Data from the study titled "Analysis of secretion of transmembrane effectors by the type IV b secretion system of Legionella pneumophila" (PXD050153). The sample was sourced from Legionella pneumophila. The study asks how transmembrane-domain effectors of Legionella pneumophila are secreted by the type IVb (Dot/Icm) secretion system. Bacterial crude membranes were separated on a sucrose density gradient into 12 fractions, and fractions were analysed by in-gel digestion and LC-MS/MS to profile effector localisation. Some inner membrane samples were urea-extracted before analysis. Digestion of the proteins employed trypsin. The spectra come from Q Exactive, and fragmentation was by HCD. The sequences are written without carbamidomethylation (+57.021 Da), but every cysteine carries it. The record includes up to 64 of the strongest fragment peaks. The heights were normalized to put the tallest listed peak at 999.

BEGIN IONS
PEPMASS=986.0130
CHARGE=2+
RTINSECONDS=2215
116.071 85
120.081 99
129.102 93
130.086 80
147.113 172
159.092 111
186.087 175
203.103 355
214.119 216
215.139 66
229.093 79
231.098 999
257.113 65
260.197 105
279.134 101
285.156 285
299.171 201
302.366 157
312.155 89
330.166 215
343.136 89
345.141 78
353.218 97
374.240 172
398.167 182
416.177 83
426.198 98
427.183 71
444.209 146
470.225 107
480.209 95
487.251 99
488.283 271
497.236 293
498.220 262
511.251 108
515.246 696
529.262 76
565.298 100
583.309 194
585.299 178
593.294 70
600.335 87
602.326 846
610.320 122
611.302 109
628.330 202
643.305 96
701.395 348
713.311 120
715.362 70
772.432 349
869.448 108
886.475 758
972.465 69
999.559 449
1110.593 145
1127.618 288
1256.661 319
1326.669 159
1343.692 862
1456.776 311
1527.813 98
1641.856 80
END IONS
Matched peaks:
129.102  y1-H2O
130.086  y1-NH3
147.113  y1
186.087  int. NA
203.103  a2
214.119  int. VN
229.093  int. NN
231.098  b2
260.197  y2
285.156  int. VNA
299.171  int. NAL
312.155  b3-H2O
330.166  b3
343.136  int. NNN
345.141  int. SEQ
374.240  y3
426.198  b4-H2O
427.183  b4-NH3
444.209  b4
487.251  a5
488.283  y4
497.236  b5-H2O
498.220  b5-NH3
515.246  b5
585.299  y5-NH3
600.335  a6
602.326  y5
610.320  b6-H2O
611.302  b6-NH3
628.330  b6
701.395  y6
715.362  b7
772.432  y7
869.448  y8-NH3
886.475  y8
972.465  b9
999.559  y9
1110.593  y10-NH3
1127.618  y10
1256.661  y11
1326.669  y12-NH3
1343.692  y12
1456.776  y13
1527.813  y14
1641.856  y15
Candidates:
- SE[+14.0157]VNALSEQINAVNNNIK	90%
Elemental formula: C82H139N25O31
Calculated mass: 1970.0069 Da
Cleavages seen: 16 of 17
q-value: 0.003